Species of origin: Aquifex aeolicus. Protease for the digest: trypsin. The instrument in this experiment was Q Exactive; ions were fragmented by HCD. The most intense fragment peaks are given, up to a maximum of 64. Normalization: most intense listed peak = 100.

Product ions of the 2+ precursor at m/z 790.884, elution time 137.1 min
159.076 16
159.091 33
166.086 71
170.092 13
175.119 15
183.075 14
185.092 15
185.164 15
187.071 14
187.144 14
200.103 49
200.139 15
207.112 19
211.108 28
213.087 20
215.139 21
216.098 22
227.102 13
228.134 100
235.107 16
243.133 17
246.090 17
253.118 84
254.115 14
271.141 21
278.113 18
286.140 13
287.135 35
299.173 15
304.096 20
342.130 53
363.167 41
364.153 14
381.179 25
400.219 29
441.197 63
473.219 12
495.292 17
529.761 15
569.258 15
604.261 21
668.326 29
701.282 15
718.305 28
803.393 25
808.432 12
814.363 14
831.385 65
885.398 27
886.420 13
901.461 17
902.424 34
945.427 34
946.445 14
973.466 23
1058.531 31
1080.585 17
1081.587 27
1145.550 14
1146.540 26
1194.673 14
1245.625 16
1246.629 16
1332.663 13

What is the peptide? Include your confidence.
- VQPDEVYNLAAQSF, 0.99

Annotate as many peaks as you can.
y1 (166.086) | a2 (200.139) | b2-NH3 (211.108) | b2 (228.134) | y2-H2O (235.107) | y2 (253.118) | int. AAQ (271.141) | int. AQS (287.135) | int. NLA (299.173) | int. PDE (342.130) | y3-H2O (363.167) | y3-NH3 (364.153) | y3 (381.179) | int. PDEV (441.197) | b5 (569.258) | int. PDEVY (604.261) | b6 (668.326) | int. PDEVYN (718.305) | a7 (803.393) | b7-NH3 (814.363) | b7 (831.385) | b8 (945.427)

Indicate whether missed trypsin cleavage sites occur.
Missed cleavages: none.

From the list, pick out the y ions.
y1, y2 and y3.